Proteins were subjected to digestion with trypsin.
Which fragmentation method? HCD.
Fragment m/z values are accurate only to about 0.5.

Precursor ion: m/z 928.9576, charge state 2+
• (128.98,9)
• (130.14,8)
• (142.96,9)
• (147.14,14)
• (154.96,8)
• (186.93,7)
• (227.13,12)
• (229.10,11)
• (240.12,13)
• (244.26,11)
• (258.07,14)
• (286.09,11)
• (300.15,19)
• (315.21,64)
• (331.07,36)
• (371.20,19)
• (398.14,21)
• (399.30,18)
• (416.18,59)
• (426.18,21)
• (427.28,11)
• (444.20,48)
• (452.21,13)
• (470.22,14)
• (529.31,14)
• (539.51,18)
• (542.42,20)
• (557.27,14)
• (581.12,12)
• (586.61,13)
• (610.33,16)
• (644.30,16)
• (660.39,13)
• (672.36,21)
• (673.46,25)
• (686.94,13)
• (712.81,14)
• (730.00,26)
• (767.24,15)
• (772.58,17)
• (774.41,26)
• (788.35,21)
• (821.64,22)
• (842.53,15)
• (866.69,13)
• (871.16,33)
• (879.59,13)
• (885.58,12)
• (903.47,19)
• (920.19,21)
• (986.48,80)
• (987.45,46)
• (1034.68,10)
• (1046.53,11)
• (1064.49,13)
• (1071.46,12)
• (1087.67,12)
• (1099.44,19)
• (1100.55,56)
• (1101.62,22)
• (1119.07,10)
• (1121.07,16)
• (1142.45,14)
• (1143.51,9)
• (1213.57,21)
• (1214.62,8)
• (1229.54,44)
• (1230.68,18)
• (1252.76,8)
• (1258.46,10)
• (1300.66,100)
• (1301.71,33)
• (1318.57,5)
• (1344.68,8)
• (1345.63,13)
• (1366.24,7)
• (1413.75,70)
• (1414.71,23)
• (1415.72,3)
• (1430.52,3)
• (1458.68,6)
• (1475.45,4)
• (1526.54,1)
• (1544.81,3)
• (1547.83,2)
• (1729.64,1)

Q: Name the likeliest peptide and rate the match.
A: {"SADGIIAENPDTMGGIPAK": 0.99}

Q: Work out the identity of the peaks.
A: y1 147.14; y3 315.21; b4 331.07; a5 416.18; b5-18 426.18; b5 444.20; a6 529.31; y6 542.42; b6 557.27; b7-18 610.33; y7 673.46; y8 774.41; y18^2 885.58; parent-18^2 920.19; y10 986.48; y10 13C 987.45; y11 1100.55; y11 13C 1101.62; y12 1229.54; y12 13C 1230.68; y13 1300.66; y13 13C 1301.71; a14 1344.68; y14 1413.75; y14 13C 1414.71

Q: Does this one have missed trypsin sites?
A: Count: 0.